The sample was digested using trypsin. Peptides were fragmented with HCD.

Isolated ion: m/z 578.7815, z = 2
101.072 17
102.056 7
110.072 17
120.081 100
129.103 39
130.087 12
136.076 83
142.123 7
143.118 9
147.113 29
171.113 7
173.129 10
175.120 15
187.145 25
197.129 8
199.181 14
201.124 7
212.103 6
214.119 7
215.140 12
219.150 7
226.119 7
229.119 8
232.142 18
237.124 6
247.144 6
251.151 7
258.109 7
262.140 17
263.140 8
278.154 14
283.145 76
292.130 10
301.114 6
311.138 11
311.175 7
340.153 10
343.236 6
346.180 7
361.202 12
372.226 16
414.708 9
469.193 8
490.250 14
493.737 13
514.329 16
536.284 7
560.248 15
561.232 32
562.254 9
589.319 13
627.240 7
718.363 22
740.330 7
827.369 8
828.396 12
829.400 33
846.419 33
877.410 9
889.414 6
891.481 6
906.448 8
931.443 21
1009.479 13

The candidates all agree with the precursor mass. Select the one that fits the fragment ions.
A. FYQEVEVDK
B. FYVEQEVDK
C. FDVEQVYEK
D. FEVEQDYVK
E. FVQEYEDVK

Option: A; peptide: FYQEVEVDK.

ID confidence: 99%
What each peak is: 147.11 (y1+); 262.14 (y2+); 361.20 (y3+); 490.25 (y4+); 589.32 (y5+); 718.36 (y6+); 846.42 (y7+); 1009.48 (y8+); 311.14 (b2+); 129.10 (y1-H2O+); 130.09 (y1-NH3+); 828.40 (y7-H2O+); 829.40 (y7-NH3+); 414.71 (y7-H2O++); 877.41 (b7-H2O+); 283.15 (a2+); 201.12 (EV-CO internal); 229.12 (EV internal); 258.11 (QE internal); 292.13 (YQ internal); 101.07 (Q immonium); 102.06 (E immonium); 120.08 (F immonium); 136.08 (Y immonium)